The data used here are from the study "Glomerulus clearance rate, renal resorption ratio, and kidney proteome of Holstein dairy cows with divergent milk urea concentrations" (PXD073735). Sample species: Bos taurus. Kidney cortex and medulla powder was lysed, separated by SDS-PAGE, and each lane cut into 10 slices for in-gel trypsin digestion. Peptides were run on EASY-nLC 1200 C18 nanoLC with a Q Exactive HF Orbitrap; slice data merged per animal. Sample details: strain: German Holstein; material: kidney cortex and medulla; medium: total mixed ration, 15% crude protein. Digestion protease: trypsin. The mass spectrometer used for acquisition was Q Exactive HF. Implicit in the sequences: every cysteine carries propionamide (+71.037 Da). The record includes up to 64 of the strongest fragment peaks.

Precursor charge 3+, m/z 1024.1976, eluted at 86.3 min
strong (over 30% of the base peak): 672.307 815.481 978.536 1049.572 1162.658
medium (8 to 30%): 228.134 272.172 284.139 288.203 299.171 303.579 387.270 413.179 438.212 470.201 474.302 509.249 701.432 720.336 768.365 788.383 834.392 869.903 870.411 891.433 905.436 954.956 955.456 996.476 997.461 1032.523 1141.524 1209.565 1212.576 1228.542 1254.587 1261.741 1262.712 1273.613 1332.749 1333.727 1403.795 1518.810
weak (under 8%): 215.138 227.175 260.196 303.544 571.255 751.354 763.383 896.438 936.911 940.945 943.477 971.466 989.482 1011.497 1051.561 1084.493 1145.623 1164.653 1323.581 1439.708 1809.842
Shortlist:
- ASHAAAYPWEGLNALDAAVLAYNNLSVLR, 0.99
Modified residues: none
Elemental formula: C139H212N38O41
Monoisotopic mass: 3069.5672 Da
Explained intensity: 76%
Bond coverage: 20 of 28
From protein: Xaa-Arg dipeptidase (PM20D2, G3X6X9)
Residues: 211-239
Organism: Bos taurus
Neutral mass: 3069.571 Da
Stretches of unproven order: A1-A5, P8-W9, N13-A14, N24-L25, L28-R29
Marked peaks:
* 1049.572 = y(9)
* 978.536 = y(8)
* 1162.658 = y(10)
* 672.307 = b(7)
* 815.481 = y(7)
* 1261.741 = y(11)
* 905.436 = b(18)++
* 720.336 = b(14)++
* 509.249 = b(6)
* 228.134 = int. LN
* 474.302 = y(4)
* 288.203 = y(2)
* 870.411 = b(17)++ isotope
* 955.456 = b(9)
* 768.365 = b(15)-NH3++
* 869.903 = b(17)++
* 1332.749 = y(12)
* 1518.810 = y(14)
* 387.270 = y(3)
* 299.171 = int. LNA
* 284.139 = int. PW
* 834.392 = b(16)++
* 954.956 = b(19)++
* 413.179 = int. PWE
* 438.212 = b(5)
* 1254.587 = b(12)
* 1403.795 = y(13)
* 1141.524 = b(11)
* 701.432 = y(6)
* 470.201 = int. PWEG
* 1439.708 = b(28)-H2O++
* 896.438 = b(18)-H2O++
* 1809.842 = b(18)
* 1084.493 = b(10)
* 1011.497 = b(20)++
* 1145.623 = y(10)-NH3
* 571.255 = b(11)++
* 751.354 = b(8)-H2O